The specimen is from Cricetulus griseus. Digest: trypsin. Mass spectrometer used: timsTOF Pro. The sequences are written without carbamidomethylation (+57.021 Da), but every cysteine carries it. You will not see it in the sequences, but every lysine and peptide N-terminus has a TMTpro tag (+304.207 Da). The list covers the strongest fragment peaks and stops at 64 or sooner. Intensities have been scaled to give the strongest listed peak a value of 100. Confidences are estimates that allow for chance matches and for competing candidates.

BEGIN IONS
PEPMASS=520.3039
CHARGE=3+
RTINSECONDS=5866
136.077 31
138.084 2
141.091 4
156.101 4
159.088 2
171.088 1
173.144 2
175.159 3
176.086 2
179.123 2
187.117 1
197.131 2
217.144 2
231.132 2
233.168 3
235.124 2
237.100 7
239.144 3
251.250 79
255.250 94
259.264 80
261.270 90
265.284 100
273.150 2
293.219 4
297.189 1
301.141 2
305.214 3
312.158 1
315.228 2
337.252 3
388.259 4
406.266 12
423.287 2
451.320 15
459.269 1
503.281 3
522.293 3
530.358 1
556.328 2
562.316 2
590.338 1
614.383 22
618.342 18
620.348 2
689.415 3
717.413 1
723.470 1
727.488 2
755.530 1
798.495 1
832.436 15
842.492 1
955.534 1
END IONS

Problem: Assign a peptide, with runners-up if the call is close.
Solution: TDPVDIYK
Posterior probability: 99%

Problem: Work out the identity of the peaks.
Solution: imm(Y) = 136.077, intact tag = 305.214, b1 = 406.266, y1 = 451.320, b2-H2O = 503.281, y2 = 614.383, b3 = 618.342, a4 = 689.415, b4 = 717.413, b5 = 832.436, y4 = 842.492